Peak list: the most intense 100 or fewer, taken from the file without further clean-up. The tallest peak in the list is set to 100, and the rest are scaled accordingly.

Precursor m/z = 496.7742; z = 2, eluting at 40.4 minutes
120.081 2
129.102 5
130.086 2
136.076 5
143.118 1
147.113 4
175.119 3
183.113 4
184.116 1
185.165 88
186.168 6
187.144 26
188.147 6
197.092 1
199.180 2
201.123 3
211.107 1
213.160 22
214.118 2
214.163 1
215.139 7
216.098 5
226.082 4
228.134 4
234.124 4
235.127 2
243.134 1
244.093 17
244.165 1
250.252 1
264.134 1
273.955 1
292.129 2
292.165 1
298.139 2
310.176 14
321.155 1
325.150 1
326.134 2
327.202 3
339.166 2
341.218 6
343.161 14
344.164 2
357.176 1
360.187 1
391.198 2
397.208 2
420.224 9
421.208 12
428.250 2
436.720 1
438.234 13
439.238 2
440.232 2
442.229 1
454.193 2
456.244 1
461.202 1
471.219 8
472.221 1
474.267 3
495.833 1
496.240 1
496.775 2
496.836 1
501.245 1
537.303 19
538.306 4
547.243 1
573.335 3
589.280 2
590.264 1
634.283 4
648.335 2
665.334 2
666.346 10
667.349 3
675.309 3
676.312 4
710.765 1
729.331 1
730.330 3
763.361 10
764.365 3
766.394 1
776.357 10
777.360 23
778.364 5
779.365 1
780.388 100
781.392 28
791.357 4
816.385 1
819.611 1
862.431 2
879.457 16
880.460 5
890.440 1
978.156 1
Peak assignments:
ion	m/z
y6	780.388
a2	185.165
y6 iso1	781.392
b2	213.160
y4	537.303
int NE	244.093
y7	879.457
int VNE	343.161
y2	310.176
y3	438.234
y3-NH3	421.208
y5	666.346
y6-NH3	763.361
y3-H2O	420.224
int NEVQ	471.219
a2 iso1	186.168
int NE-CO	216.098
Imm-Y	136.076
y1-H2O	129.102
y7 iso1	880.460
int NE-H2O	226.082
y1	147.113
int VQ	228.134
y4 iso1	538.306
y5 iso1	667.349
b3	327.202
y6-NH3 iso1	764.365
int VN	214.118
int VNE iso1	344.164
y1-NH3	130.086
a4	428.250
prec++	496.775
y7-NH3	862.431
y5-H2O	648.335
int VQY	391.198
y3 iso1	439.238
int EVQ-H2O	339.166
int QY	292.129
y7++	440.232
int QY-CO	264.134
y2-H2O	292.165
int VNE-H2O	325.150
b4	456.244
int EVQ	357.176
int VNEV	442.229
b2 iso1	214.163
int NEVQ iso1	472.221
Putative peptide: LVNEVQYK
ID confidence: near certain
Modified residues: none
Elemental formula: C45H73N11O14
Calculated monoisotopic mass: 991.5338 Da
Precursor error: +0.0 ppm
Share of listed intensity explained: 73%
Backbone bonds with an ion: 7 of 7
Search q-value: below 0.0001
Protein: Plastid lipid-associated protein/fibrillin conserved domain-containing protein (CHLRE_07g325736v5, A0A2K3DJF7)
Precursor neutral mass: 991.534 Da
Residues whose order the peaks leave open: none

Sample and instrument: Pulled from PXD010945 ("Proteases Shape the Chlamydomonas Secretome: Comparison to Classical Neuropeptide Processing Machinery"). Sample species: Chlamydomonas reinhardtii. Sample conditions: material: soluble secretome of mating gametes; extract: SDS-PAGE gel slice, tryptic digest. The proteins underwent trypsin digestion. Tandem mass spectra were obtained on Orbitrap Fusion.